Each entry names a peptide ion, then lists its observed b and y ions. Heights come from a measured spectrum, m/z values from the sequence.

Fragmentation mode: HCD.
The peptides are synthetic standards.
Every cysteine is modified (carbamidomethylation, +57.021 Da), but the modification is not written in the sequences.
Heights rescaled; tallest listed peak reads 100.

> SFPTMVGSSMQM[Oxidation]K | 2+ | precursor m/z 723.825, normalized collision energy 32
1212.542; 21 "y11"
1115.489; 26 "y10"
1014.442; 43 "y9"
883.401; 51 "y8"
784.333; 100 "y7"
727.311; 16 "y6"
720.339; 53 "b7"
680.309; 2 "y12(2+)"
663.317; 8 "b6"
640.279; 12 "y5"
606.775; 59 "y11(2+)"
564.249; 3 "b5"
553.247; 8 "y4"
507.724; 1 "y9(2+)"
442.204; 4 "y8(2+)"
433.208; 5 "b4"
422.207; 8 "y3"
332.160; 5 "b3"
294.148; 16 "y2"
235.108; 16 "b2"
147.113; 11 "y1"

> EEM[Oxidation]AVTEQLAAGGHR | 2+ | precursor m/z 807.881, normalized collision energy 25
1209.633; 7 "y12"
1138.596; 21 "y11"
1039.528; 100 "y10"
938.480; 23 "y9"
809.438; 20 "y8"
743.359; 7 "y14(2+)"
681.379; 16 "y7"
678.838; 18 "y13(2+)"
576.233; 15 "b5"
568.295; 26 "y6"
497.258; 16 "y5"
477.165; 17 "b4"
426.221; 23 "y4"
406.128; 15 "b3"
175.119; 9 "y1"

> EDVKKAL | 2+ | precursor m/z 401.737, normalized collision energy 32
673.424; 11 "y6"
671.372; 65 "b6"
600.335; 12 "b5"
558.397; 22 "y5"
472.240; 5 "b4"
459.329; 100 "y4"
344.145; 5 "b3"
337.216; 29 "y6(2+)"
336.190; 38 "b6(2+)"
331.234; 78 "y3"
300.671; 4 "b5(2+)"
279.702; 85 "y5(2+)"
245.077; 40 "b2"
203.139; 28 "y2"
132.102; 90 "y1"

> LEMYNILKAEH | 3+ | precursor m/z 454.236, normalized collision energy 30
987.526; 21 "y8"
824.462; 54 "y7"
710.420; 27 "y6"
624.308; 29 "y10(2+)"
597.336; 75 "y5"
559.787; 62 "y9(2+)"
494.267; 56 "y8(2+)"
484.251; 40 "y4"
412.735; 20 "y7(2+)"
356.156; 35 "y3"
285.119; 11 "y2"
243.134; 61 "b2"
156.077; 100 "y1"

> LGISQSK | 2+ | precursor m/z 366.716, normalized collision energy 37
619.341; 43 "y6"
562.320; 9 "y5"
449.235; 79 "y4"
362.203; 12 "y3"
234.145; 100 "y2"
171.113; 55 "b2"
147.113; 33 "y1"